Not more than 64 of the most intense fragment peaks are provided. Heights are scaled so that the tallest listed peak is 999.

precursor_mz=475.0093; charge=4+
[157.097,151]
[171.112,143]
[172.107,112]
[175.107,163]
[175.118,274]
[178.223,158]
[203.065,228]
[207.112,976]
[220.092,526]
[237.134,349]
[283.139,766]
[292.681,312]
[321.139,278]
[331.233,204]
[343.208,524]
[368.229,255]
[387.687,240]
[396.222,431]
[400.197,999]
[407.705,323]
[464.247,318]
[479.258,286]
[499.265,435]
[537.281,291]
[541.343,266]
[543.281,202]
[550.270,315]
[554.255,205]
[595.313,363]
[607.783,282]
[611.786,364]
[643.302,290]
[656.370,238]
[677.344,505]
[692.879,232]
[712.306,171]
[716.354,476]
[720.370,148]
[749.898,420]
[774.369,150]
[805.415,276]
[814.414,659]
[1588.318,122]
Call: LGVENTDDRKLDVVPAR
Match confidence: 99%
Modifications: none | Elemental formula: C80H137N25O28 | Calculated mass: 1896.0065 Da | Precursor mass error: +0.8 ppm | Share of listed intensity explained: 27% | Protein: Transmembrane protein (MSMEG_5468, A0R3G8) | Location: 330-346 | Protein's organism: Mycolicibacterium smegmatis | Precursor neutral mass: 1896.008 Da | Residues the ladder does not order: T6-L11, P15-A16
Annotation:
m/z 814.414: y14++
m/z 343.208: y3
m/z 749.898: y13++
m/z 595.313: y16+++
m/z 805.415: y14-H2O++
m/z 175.118: y1
m/z 541.343: y5
m/z 656.370: y6
m/z 692.879: y12++
m/z 543.281: y14+++
m/z 712.306: b7-NH3
m/z 171.112: b2
m/z 172.107: y3++
Probably co-isolated: YVHVLADGDIHSSGDLAK [z=4] - y3 331.233, b3 400.197, b4 499.265, y7 677.344

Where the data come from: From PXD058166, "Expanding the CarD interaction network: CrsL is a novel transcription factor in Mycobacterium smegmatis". organism=Mycolicibacterium smegmatis. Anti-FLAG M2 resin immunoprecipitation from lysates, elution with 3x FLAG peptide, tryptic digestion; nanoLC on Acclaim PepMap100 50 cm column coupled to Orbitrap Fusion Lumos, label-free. The digest was prepared with trypsin. Mass spectrometer: Orbitrap Fusion Lumos. Fragmentation method: HCD.